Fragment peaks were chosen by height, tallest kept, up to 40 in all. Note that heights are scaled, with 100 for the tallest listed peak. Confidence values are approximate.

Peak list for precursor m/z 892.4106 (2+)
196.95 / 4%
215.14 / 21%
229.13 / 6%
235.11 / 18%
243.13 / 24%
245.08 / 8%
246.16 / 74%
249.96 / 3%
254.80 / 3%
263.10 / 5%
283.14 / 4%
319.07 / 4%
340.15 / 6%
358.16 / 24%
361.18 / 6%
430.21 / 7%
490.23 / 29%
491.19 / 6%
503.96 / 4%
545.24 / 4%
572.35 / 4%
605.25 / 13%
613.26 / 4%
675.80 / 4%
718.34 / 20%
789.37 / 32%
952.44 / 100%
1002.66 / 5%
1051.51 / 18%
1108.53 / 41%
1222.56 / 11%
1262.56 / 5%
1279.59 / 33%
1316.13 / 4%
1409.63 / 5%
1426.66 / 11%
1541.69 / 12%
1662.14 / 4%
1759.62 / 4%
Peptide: LEDFGNGVYALDEDAR 99%
Modifications: none
Monoisotopic mass: 1782.8061 Da
Error: +0.3 ppm
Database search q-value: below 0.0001
From protein: L-cysteine S-thiosulfotransferase subunit SoxA (soxA, Q8KDM7)
Location: 55-70
Taxon: Chlorobaculum tepidum
Measured neutral mass: 1782.807 Da
Peak annotations: 215.14 = a2, 229.13 = y2-NH3, 235.11 = int(YA), 243.13 = b2, 245.08 = int(ED), 246.16 = y2, 263.10 = int(DF), 340.15 = b3-H2O, 358.16 = b3, 361.18 = y3, 490.23 = y4, 605.25 = y5, 718.34 = y6, 789.37 = y7, 952.44 = y8, 1051.51 = y9, 1108.53 = y10, 1222.56 = y11, 1262.56 = y12-NH3, 1279.59 = y12, 1409.63 = y13-NH3, 1426.66 = y13, 1541.69 = y14

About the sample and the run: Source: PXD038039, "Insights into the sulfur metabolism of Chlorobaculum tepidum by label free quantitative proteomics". Organism of origin: Chlorobaculum tepidum TLS. Sample conditions: material: whole cell lysate; time: 20 hours post incubation. The protease used was trypsin. Fragmentation technique: HCD.